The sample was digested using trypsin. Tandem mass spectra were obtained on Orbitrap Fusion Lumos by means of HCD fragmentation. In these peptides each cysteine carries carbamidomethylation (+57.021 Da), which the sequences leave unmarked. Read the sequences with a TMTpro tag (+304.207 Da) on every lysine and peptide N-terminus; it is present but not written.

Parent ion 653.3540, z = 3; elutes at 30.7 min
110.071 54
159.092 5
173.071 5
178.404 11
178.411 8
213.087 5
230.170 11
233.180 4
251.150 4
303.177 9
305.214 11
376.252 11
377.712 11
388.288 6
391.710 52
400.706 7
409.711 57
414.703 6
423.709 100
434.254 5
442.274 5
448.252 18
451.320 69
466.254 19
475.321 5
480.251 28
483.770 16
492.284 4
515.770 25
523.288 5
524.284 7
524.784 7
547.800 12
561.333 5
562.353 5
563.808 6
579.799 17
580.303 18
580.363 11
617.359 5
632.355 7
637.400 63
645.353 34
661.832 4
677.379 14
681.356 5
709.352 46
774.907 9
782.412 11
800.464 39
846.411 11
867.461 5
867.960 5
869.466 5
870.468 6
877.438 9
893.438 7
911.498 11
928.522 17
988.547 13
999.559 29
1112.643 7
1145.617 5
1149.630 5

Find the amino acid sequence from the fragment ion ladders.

The neutral mass calculated from the precursor m/z 653.3540 and charge 3+ is 1957.040 Da.

y-ion ladder, read starting at the C-terminus, from H2O plus a proton (19.018):
y1 451.320: +432.302 = K(+304.21)
y2 637.400: +186.080 = W
y3 800.464: +163.064 = Y
y4 928.522: +128.058 = Q
y5 999.559: +71.037 = A
y6 1112.643: +113.084 = L/I
Beyond the last y ion, up to the whole peptide (MH+): 845.40 = a stretch that the mass alone does not identify

The b-ion series, read from the N-terminus, with a start of 1.007 (one proton):
b1 376.252: +375.245 = A with the terminal +304.21
b2 523.288: +147.036 = M(+15.99)
b3 580.303: +57.015 = G
b4 709.352: +129.049 = E
b5 846.411: +137.059 = H

The assignment is AM(+15.99)GEHLAQYWK, and calculation gives its mass as 1957.038 Da. Note that the steps do not separate L from I.

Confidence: 0.99
Assigned peaks:
110.071 Imm-H
159.092 Imm-W
251.150 int(HL)
305.214 tag ion
376.252 b1
414.703 b5-H2O++
423.709 b5++
451.320 y1
480.251 b6++
515.770 b7++
523.288 b2
579.799 b8++
580.303 b3
637.400 y2
645.353 b4-CH4SO
681.356 y8-NH3++
709.352 b4
782.412 b5-CH4SO
800.464 y3
846.411 b5
911.498 y4-NH3
928.522 y4
999.559 y5
1112.643 y6